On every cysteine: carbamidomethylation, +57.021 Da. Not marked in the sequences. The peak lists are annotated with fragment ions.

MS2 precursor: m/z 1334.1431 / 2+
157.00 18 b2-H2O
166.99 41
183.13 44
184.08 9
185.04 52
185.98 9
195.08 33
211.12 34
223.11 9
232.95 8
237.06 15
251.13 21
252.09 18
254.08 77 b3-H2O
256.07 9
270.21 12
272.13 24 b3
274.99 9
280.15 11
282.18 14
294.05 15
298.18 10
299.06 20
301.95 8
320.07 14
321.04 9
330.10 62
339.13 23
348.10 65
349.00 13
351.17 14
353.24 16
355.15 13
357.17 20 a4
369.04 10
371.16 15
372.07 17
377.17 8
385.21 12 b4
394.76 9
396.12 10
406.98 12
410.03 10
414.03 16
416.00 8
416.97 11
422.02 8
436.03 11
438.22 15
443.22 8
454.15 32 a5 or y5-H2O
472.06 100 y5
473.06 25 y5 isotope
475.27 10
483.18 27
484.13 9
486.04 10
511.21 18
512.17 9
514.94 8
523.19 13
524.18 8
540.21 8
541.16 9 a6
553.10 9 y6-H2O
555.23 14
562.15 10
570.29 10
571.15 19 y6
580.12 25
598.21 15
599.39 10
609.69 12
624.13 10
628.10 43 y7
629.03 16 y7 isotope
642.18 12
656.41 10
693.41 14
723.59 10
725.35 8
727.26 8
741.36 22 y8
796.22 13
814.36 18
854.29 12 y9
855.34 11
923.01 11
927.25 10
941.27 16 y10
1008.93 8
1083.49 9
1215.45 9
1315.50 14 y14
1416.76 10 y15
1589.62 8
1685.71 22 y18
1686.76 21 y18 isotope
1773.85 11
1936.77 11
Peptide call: SSPLPSYYSPATTTTTASLIGVHGSGD [high, 90%]
Modified residues: none | Molecular formula: C116H179N29O43 | Calculated monoisotopic mass: 2666.2712 Da | Explained intensity: 30% | Cleavages seen: 11 of 26 | Neutral mass: 2666.272 Da | Peptide ends: one end was not made by the enzyme

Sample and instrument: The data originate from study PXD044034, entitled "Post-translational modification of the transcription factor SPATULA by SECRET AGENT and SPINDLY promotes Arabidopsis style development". Sample origin: Arabidopsis thaliana. Experimental condition: material: inflorescence. Peptides were generated by digestion with trypsin. These are HCD spectra acquired on Orbitrap Fusion. Low-resolution MS/MS; allow 0.5 m/z on fragment masses.